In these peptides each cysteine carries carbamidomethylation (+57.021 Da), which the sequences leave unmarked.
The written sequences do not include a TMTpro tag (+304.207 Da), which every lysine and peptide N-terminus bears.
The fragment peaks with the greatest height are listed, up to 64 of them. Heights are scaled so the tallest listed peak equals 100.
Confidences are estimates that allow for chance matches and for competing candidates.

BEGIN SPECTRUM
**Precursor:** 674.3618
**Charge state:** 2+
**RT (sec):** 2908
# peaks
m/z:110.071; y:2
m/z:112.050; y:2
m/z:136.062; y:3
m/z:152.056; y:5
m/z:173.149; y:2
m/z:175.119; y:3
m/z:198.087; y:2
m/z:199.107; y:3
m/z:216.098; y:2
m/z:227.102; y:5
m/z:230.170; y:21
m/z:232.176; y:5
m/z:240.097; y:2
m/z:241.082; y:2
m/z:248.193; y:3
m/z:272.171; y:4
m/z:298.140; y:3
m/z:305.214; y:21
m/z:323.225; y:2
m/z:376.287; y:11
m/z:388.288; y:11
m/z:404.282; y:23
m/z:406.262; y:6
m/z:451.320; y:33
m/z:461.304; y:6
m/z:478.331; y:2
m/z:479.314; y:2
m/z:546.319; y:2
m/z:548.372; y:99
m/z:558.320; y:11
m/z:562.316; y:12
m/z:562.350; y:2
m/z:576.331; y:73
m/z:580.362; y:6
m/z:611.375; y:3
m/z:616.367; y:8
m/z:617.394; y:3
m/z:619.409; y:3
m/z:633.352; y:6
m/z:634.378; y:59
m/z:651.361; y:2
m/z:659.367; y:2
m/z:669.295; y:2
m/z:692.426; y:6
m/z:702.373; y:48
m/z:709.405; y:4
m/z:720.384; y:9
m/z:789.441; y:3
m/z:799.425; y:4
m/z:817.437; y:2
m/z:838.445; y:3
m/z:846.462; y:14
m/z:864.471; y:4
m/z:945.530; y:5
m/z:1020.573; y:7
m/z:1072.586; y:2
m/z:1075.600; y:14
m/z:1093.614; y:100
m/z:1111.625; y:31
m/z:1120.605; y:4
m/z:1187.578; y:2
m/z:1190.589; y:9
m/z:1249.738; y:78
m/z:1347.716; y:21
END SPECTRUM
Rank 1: VGDGS(ph)PK - 99%
Molecular formula: C43[13C]14H97N10[15N]4O20P | Calculated mass: 1346.7092 Da | Order not shown by the fragments: none
Peak labels: {"451.320": "y1", "548.372": "y2", "404.282": "b1", "461.304": "b2", "576.331": "b3", "633.352": "b4", "617.394": "y3-H3PO4", "789.441": "y5-H3PO4", "846.462": "y6-H3PO4", "558.320": "b3-H2O", "702.373": "b5-H3PO4", "799.425": "b6-H3PO4", "376.287": "a1", "1347.716": "precursor", "305.214": "intact tag"}

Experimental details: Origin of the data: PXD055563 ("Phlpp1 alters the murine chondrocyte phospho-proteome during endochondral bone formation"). Organism: Mus musculus. Sample details: material: chondrocytes; extract: phosphopeptide enriched (Fe-NTA); fraction: 08. enzyme=trypsin. Note that the instrument was Orbitrap Fusion Lumos.